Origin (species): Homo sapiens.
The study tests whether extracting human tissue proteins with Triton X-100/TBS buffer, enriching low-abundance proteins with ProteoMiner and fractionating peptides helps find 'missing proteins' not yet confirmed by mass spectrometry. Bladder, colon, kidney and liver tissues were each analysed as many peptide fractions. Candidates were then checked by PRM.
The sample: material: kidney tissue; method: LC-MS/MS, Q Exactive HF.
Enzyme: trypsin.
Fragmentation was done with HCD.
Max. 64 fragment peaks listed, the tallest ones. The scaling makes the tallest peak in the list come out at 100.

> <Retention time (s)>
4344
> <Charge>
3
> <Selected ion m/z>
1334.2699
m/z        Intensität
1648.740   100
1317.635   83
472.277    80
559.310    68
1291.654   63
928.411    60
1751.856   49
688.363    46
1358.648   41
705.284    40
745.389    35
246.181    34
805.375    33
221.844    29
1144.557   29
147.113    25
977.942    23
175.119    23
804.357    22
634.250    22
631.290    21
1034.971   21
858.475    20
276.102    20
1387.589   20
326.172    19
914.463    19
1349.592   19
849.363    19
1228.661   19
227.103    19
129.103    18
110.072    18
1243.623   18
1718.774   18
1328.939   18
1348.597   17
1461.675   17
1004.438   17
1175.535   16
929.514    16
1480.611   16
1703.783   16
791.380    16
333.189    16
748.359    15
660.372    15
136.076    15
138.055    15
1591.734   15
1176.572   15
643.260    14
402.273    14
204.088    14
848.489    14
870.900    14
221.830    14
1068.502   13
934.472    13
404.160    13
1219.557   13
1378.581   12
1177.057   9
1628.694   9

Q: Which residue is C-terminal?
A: Lysine, written K.

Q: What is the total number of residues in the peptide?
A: Length: 35 residues.

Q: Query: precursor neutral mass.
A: 3999.788 Da, i.e. (m/z − 1.00728) × 3.

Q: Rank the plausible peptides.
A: {"RTETSLPETEVDHNMDVNTEEDDDGELALWSPEVK": "near certain"}

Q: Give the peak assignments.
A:
* 110.072 = imm H
* 129.103 = y(1)-H2O+
* 147.113 = y(1)+
* 227.103 = int. PE
* 246.181 = y(2)+
* 326.172 = int. PEV
* 472.277 = y(4)+
* 559.310 = y(5)+
* 660.372 = a(6)+
* 688.363 = b(6)+
* 745.389 = y(6)+
* 748.359 = b(13)++
* 805.375 = b(14)++
* 858.475 = y(7)+
* 870.900 = b(15)++
* 914.463 = b(8)+
* 928.411 = b(16)++
* 929.514 = y(8)+
* 977.942 = b(17)++
* 1034.971 = b(18)++
* 1144.557 = b(10)+
* 1228.661 = y(11)+
* 1243.623 = b(11)+
* 1358.648 = b(12)+
* 1378.581 = b(24)-NH3++
* 1591.734 = b(14)-H2O+
* 1628.694 = b(29)++